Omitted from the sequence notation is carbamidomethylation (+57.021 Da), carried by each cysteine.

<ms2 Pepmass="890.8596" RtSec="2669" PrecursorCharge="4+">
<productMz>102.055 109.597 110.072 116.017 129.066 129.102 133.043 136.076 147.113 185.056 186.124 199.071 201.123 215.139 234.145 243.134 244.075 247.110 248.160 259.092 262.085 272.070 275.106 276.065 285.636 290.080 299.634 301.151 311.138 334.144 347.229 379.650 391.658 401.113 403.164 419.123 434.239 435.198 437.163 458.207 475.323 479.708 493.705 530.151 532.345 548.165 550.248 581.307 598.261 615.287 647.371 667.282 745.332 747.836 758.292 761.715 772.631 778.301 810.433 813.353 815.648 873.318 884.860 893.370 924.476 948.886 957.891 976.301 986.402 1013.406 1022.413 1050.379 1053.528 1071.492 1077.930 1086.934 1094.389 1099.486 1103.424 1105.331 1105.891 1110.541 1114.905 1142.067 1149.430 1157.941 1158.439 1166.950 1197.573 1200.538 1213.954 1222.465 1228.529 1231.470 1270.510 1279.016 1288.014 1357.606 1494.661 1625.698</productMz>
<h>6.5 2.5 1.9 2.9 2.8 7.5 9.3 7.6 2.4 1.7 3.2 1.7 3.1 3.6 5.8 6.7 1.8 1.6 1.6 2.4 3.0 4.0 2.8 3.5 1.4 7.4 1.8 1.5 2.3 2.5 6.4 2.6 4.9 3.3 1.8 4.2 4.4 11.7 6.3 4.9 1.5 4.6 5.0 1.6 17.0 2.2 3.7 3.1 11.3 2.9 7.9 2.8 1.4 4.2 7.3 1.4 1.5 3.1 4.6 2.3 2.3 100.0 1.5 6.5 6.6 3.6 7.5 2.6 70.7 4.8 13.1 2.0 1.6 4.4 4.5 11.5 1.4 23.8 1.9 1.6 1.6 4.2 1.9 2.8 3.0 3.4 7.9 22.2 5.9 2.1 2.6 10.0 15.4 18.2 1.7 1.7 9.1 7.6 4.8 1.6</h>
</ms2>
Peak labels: 147.113 -> y1 +K, 234.145 -> y2 +S, 347.229 -> y3 +I, 475.323 -> y4 +K, 532.345 -> y5 +G, 647.371 -> y6 +D, 810.433 -> y7 +Y, 924.476 -> y8 +N, 1053.528 -> y9 +E, 1110.541 -> y10 +G, 1197.573 -> y11 +S, 1357.606 -> y12 +C, 1494.661 -> y13 +H, 747.836 -> y13^2, 1625.698 -> y14 +M, 813.353 -> y14^2, 893.370 -> y15^2 +C, 957.891 -> y16^2 +E, 1022.413 -> y17^2 +E, 1086.934 -> y18^2 +E, 1166.950 -> y19^2 +C, 778.301 -> y19^3, 1231.470 -> y20^2 +E, 1288.014 -> y21^2 +L, 435.198 -> b3 +RYD, 598.261 -> b4 +Y, 299.634 -> b4^2, 758.292 -> b5 +C, 379.650 -> b5^2, 873.318 -> b6 +D, 437.163 -> b6^2, 986.402 -> b7 +I, 493.705 -> b7^2, 1099.486 -> b8 +L, 550.248 -> b8^2, 1228.529 -> b9 +E, 129.102 -> y1-18, 884.860 -> y15-17^2, 948.886 -> y16-18^2, 1013.406 -> y17-18^2, 1077.930 -> y18-18^2, 1157.941 -> y19-18^2, 1158.439 -> y19-17^2, 1222.465 -> y20-18^2, 1279.016 -> y21-18^2, 1071.492 -> a8, 1200.538 -> a9, 186.124 -> GK internal, 201.123 -> IS internal, 215.139 -> LE-28 internal, 243.134 -> LE internal, 259.092 -> EE internal, 262.085 -> EC-28 internal, 272.070 -> EC-18 internal, 276.065 -> CD internal, 290.080 -> EC internal, 301.151 -> DGK internal, 401.113 -> ECE-18 internal, 403.164 -> LEC internal, 419.123 -> ECE internal, 548.165 -> ECEE internal, 102.055 -> imm. E, 110.072 -> imm. H, 133.043 -> imm. C(cam), 136.076 -> imm. Y
Proposed peptide: RYDYCDILECEEECMHCSGENYDGKISK (confidence 99%)
Elemental formula: C145H218N40O55S5
Theoretical neutral mass: 3559.4095 Da
Error: -0.1 ppm
Cleavages seen: 25 of 27
Protein's organism: Homo sapiens
Neutral mass: 3559.409 Da
Residues the ladder does not order: R1-D3

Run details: The sample was sourced from Homo sapiens. Recorded for this sample: material: right atrium biopsy; clinical group: mitral valve regurgitation; fraction: 7. Digestion enzyme: trypsin. Peptides were fragmented with HCD and the spectra were recorded on Q Exactive.